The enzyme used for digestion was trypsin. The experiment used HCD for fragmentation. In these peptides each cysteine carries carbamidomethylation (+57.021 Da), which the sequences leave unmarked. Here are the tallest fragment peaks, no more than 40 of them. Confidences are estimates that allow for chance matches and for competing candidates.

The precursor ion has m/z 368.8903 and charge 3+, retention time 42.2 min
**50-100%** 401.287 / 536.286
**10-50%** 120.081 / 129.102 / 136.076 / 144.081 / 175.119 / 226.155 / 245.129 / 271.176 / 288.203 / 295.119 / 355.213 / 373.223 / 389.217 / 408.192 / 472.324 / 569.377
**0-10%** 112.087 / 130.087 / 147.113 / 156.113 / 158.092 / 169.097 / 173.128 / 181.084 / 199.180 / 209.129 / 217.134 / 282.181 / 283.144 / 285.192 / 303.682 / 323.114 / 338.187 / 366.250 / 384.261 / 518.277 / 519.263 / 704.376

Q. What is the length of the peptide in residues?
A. 9 residues in total.

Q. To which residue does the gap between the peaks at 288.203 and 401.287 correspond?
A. The distance between the peaks is 113.084, which fits the residue mass of leucine or isoleucine (L/I), 113.084.

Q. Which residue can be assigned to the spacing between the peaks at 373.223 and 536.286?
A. Delta = 163.063; match: tyrosine (Y) (residue mass 163.063).

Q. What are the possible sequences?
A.
1. KPFYPALIR - 99%

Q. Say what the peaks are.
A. 536.286 = b4, 401.287 = y3, 472.324 = y4, 175.119 = y1, 136.076 = imm(Y), 288.203 = y2, 569.377 = y5, 373.223 = b3, 226.155 = b2, 355.213 = b3-18, 408.192 = int PFY, 245.129 = int PF, 271.176 = y2-17, 120.081 = imm(F), 704.376 = b6, 285.192 = y5^2+, 209.129 = b2-17, 518.277 = b4-18, 169.097 = int PA, 112.087 = imm(R-17), 519.263 = b4-17, 217.134 = int PF-28, 384.261 = y3-17, 282.181 = int PAL, 158.092 = y1-17

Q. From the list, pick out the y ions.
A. y1, y2, y3, y4 and y5.

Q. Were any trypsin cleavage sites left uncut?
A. Count: 0.

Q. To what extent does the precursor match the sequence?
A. The calculated value is m/z 368.8903, and the resulting error is -0.1 ppm.